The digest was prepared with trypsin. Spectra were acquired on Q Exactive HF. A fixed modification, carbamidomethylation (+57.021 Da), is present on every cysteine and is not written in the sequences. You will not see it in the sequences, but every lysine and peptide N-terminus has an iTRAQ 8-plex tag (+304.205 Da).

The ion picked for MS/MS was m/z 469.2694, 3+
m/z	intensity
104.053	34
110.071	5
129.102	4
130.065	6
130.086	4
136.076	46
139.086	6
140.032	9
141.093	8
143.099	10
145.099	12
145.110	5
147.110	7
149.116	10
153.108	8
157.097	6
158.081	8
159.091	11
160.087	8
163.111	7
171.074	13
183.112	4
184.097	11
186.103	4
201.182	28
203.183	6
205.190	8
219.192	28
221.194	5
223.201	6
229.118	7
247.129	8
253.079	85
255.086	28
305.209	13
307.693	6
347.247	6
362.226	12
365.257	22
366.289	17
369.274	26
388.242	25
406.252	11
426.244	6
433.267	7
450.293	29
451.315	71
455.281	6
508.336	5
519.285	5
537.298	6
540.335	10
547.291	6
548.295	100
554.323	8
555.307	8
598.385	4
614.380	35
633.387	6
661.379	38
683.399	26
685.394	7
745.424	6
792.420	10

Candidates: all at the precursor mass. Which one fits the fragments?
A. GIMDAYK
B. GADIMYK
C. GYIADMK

B, that is, GADIMYK.

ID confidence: 90%
Ions assigned:
immonium M: 104.053
immonium Y: 136.076
intact tag: 305.209
y2++: 307.693
b2+: 433.267
y1+: 451.315
b3+: 548.295
y2+: 614.380
a4+: 633.387
b4+: 661.379
y3+: 745.424
b5+: 792.420